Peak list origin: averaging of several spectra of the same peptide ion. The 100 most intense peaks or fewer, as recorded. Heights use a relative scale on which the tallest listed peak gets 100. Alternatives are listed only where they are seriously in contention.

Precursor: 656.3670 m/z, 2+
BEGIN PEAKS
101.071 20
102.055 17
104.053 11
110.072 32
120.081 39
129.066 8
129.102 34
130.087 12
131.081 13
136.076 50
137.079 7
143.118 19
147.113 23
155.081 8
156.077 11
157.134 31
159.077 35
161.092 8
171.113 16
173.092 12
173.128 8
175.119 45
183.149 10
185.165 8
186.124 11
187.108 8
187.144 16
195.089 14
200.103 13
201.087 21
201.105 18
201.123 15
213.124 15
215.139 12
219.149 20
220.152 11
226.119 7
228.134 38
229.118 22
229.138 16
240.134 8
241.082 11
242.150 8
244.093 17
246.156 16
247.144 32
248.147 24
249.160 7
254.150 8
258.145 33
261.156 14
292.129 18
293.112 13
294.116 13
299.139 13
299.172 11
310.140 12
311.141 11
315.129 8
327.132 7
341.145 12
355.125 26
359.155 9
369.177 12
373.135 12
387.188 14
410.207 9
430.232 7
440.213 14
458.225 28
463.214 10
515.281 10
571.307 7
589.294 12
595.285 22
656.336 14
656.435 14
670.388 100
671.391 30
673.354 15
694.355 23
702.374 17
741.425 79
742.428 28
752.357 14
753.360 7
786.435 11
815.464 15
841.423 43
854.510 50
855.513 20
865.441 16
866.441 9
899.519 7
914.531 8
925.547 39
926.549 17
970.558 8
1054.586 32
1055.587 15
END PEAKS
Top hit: SAVEAIAPGVIER
Confidence in the match: very strong
Modified residues: none | Elemental formula: C57H98N16O19 | Monoisotopic mass: 1310.7194 Da | Species: Escherichia coli | Order taken from the database: S1-A2, P8-E12
Fragment annotation: imm E 102.055; a2 131.081; b2 159.077; y1 175.119; internal APG 226.119; b3-H2O 240.134; internal PGV 254.150; b3 258.145; b4-H2O 369.177; b4 387.188; a5 430.232; b5-H2O 440.213; b5 458.225; b6 571.307; y6 670.388; y6 M+1 671.391; y7 741.425; y7 M+1 742.428; y8 854.510; y8 M+1 855.513; y9 925.547; y9 M+1 926.549; y10 1054.586; y10 M+1 1055.587

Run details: Source species: Escherichia coli. MS/MS fragmentation: HCD.